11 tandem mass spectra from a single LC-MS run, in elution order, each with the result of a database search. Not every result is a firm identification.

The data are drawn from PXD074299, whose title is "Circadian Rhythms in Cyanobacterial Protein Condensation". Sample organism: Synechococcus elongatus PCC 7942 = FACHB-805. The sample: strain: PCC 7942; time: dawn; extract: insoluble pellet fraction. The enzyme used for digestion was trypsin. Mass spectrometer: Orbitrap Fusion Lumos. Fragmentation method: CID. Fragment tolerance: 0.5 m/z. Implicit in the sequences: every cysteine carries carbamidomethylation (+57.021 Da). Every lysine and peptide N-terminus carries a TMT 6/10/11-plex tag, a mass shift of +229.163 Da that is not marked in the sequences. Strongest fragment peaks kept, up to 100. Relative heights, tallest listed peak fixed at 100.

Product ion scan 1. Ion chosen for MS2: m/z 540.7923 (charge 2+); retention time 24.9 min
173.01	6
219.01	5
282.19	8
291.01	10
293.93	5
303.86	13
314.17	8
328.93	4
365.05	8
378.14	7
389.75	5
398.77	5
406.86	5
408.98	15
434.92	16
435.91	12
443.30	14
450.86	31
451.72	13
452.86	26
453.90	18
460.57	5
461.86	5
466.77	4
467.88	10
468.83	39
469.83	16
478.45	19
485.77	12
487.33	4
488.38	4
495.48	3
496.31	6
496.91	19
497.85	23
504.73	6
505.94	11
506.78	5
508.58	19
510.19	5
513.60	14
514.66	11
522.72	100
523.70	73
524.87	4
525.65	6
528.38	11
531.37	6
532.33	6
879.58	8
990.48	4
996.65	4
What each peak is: nothing assigned
Match: unidentified

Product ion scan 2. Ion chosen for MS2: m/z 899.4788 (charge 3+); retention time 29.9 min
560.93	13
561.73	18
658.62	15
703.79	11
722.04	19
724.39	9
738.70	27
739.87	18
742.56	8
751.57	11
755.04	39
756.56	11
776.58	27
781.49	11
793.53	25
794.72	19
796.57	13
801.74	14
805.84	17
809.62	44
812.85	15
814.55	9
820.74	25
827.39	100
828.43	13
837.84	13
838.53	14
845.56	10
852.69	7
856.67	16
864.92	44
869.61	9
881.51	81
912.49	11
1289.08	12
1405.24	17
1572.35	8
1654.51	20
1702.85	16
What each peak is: nothing assigned
Match: unidentified

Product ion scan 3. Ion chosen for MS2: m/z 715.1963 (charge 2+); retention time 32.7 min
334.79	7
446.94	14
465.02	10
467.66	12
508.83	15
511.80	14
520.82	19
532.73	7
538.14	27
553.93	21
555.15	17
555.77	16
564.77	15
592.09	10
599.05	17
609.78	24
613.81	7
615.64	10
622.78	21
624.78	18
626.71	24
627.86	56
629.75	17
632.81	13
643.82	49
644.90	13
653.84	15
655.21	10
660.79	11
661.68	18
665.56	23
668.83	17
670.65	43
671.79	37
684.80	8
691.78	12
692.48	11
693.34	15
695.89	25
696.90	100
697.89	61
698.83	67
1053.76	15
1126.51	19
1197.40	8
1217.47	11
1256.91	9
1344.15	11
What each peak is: nothing assigned
Match: unidentified

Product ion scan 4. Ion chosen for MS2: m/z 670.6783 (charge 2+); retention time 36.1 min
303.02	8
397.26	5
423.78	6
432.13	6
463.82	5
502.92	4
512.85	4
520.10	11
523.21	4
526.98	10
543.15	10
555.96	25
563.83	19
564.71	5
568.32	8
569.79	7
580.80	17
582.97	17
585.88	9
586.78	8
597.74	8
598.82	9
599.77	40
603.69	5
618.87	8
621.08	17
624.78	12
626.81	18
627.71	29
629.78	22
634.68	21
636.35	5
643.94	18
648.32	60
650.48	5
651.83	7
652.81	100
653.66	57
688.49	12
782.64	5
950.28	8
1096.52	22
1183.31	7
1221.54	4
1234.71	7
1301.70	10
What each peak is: nothing assigned
Match: no reliable match

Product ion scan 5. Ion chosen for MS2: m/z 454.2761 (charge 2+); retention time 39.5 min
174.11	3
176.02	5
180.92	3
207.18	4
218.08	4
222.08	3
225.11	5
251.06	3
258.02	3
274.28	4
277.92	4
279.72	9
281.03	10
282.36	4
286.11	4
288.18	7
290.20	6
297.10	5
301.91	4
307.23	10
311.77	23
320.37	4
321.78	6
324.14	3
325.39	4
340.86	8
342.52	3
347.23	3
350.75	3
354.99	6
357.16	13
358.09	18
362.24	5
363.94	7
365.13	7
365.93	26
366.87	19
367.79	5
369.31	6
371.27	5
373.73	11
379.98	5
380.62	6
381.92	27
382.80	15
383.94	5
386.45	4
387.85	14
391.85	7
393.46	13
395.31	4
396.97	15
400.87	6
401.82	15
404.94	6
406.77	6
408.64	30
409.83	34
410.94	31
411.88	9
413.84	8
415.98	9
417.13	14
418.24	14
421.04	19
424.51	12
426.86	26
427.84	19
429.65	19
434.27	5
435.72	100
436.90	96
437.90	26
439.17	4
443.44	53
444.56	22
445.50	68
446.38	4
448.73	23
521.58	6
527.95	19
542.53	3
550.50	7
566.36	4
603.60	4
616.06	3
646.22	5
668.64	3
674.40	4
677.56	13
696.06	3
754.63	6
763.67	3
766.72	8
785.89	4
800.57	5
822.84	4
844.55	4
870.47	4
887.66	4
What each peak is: nothing assigned
Match: unassigned

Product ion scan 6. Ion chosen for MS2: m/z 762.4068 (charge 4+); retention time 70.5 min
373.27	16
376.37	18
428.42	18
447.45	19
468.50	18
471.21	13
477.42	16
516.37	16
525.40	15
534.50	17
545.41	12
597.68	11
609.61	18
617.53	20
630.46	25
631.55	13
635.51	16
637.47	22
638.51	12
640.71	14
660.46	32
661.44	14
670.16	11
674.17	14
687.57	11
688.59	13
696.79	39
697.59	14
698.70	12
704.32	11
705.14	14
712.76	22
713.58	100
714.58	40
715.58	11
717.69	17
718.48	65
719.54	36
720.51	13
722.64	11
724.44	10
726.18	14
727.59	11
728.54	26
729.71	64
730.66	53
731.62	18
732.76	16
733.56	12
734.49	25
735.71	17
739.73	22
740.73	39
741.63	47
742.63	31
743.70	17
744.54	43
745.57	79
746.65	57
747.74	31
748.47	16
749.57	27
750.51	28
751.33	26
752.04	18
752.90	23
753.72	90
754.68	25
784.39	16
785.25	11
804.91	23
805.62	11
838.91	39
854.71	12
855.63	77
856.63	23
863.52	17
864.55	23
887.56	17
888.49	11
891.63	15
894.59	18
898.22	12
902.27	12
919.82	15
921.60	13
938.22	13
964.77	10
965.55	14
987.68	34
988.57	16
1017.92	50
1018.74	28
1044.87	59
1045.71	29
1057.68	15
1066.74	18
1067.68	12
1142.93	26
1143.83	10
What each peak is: b16++ = 1044.87, b16+++ = 696.79, y18+++ = 740.73, b15++ = 987.68, y1+ = 376.37, y3+ = 534.50, y4+ = 635.51, y2+ = 477.42, b14++ = 938.22
Match: DAFHQYLIEGDREAVNPVQTGTK (low)

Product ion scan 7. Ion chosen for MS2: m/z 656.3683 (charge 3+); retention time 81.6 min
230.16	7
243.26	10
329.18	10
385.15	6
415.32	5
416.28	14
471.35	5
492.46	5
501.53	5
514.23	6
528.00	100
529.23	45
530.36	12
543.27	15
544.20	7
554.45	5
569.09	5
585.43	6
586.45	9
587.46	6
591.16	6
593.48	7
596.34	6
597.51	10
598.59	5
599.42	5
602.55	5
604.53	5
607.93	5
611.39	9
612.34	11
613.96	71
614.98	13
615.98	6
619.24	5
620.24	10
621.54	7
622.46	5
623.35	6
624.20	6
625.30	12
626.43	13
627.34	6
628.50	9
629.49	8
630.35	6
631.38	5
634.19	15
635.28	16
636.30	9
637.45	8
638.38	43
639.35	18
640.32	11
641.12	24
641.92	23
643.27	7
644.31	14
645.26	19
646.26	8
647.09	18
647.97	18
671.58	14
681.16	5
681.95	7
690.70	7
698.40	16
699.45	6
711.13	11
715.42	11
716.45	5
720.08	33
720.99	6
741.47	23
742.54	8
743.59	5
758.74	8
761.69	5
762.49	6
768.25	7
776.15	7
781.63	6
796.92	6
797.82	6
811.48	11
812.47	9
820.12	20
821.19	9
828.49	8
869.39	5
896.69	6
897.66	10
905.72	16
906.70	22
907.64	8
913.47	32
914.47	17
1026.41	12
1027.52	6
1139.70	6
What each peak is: nothing assigned
Match: not identified

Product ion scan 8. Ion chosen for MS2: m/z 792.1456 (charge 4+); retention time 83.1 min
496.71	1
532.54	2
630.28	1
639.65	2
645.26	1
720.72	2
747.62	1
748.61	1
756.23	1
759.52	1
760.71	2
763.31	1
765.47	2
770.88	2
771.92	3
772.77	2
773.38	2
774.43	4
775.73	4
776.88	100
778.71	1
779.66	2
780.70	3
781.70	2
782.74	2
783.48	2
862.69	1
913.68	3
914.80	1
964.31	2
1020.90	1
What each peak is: nothing assigned
Match: none found

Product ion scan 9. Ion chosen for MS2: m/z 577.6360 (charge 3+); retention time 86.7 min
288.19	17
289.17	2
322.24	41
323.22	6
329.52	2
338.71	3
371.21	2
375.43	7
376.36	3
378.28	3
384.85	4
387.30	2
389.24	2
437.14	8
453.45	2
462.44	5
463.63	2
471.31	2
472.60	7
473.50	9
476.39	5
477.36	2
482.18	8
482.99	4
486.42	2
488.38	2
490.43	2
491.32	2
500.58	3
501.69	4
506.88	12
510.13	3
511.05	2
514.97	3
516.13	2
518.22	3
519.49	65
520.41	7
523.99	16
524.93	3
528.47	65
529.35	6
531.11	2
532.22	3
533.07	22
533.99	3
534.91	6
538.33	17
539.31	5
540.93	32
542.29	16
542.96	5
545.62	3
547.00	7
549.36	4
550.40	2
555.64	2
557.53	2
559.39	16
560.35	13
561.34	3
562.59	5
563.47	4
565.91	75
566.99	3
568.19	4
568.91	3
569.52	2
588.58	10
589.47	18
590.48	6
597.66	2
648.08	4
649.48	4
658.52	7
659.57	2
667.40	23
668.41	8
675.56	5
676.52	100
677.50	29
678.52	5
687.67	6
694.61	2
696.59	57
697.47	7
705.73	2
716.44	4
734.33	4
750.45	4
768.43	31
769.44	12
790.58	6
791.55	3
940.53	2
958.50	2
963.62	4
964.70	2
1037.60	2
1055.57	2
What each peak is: nothing assigned
Match: not identified

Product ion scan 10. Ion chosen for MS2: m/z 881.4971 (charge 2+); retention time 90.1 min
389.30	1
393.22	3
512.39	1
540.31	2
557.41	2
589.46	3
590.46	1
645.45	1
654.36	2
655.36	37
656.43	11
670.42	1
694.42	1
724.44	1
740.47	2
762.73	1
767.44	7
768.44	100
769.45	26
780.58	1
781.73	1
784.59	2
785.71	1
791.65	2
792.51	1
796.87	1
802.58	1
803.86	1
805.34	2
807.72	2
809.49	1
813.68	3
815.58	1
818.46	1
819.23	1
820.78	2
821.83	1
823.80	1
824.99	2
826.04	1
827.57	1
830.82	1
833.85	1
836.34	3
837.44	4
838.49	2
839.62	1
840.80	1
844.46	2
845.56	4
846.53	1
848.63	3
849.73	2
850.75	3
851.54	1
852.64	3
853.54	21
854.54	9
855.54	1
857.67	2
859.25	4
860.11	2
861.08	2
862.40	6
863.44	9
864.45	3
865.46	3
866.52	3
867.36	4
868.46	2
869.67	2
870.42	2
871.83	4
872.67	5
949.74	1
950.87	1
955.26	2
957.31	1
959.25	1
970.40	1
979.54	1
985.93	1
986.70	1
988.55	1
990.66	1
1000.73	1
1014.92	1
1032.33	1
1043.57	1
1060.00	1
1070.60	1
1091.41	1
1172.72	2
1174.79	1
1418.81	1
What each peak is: nothing assigned
Match: unknown

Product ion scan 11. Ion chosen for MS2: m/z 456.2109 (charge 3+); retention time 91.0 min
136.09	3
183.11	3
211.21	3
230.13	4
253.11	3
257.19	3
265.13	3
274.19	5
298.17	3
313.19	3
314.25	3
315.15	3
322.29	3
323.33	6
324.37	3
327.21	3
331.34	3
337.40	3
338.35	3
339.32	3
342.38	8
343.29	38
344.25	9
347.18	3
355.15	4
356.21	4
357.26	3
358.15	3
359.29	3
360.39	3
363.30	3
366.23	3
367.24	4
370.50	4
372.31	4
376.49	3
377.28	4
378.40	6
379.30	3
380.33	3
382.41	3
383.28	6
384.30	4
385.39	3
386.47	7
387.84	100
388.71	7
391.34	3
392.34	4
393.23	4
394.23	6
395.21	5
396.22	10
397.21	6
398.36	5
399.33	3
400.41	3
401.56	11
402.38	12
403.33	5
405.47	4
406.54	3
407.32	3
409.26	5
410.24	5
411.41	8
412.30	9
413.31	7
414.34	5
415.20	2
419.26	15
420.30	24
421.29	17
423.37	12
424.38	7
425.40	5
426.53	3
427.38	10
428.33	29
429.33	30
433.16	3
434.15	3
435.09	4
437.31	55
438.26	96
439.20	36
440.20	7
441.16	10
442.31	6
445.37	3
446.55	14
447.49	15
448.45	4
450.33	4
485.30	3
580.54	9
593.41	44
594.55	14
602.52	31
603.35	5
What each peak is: nothing assigned
Match: no peptide assigned